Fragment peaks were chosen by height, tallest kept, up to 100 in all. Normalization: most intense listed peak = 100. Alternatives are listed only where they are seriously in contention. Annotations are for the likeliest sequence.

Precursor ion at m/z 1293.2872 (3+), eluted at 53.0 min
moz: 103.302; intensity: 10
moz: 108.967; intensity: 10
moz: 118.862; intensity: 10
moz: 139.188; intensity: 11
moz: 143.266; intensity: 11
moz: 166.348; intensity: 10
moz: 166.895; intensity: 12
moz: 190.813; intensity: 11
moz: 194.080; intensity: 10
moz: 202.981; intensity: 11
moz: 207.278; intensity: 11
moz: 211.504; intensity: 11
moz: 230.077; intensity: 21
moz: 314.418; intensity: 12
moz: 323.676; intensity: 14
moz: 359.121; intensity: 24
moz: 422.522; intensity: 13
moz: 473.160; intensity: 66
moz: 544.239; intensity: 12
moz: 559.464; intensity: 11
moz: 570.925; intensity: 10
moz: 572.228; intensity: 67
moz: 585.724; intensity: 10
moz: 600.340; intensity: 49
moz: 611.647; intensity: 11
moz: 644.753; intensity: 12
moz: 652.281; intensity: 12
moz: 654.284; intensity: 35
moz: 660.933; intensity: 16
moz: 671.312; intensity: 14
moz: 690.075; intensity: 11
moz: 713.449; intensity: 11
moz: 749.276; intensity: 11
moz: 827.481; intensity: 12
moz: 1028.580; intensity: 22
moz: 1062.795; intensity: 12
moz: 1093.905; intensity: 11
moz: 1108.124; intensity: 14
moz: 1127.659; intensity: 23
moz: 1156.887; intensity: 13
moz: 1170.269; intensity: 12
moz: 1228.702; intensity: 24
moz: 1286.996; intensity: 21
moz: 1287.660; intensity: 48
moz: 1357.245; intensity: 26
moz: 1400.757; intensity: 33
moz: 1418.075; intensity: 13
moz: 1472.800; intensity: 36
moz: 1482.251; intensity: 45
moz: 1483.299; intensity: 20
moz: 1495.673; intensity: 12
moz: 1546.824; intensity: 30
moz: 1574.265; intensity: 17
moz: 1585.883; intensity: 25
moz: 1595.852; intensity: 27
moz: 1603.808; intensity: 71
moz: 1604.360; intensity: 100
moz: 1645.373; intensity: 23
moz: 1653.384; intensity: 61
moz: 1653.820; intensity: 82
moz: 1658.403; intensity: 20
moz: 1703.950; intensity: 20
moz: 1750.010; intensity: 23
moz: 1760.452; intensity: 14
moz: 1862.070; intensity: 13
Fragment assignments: y27^2 at 1603.808; b5 at 572.228; b4 at 473.160; y5 at 600.340; y25^2 at 1482.251; b6-NH3 at 654.284; b3 at 359.121; b2 at 230.077; b6 at 671.312; y7 at 827.481; a5 at 544.239
Rank 1: DNENVVNEYSSELEKHQLYIDETVNSNIPTNLR at M+1
Estimated confidence: likely, 65%
Not ruled out: DNENVVN[Deamidated]EYSSELEKHQLYIDETVNSNIPTNLR (unlikely, 25%)
Either deamidation, or the instrument picked a heavier isotope.
Protein: Fibrinogen beta chain (FGB, P02675)
Protein positions: 164-196
Measured neutral mass: 3876.840 Da (M+1 peak)

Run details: This one is from Homo sapiens. Proteolytic enzyme: trypsin. Fragmentation was carried out by HCD.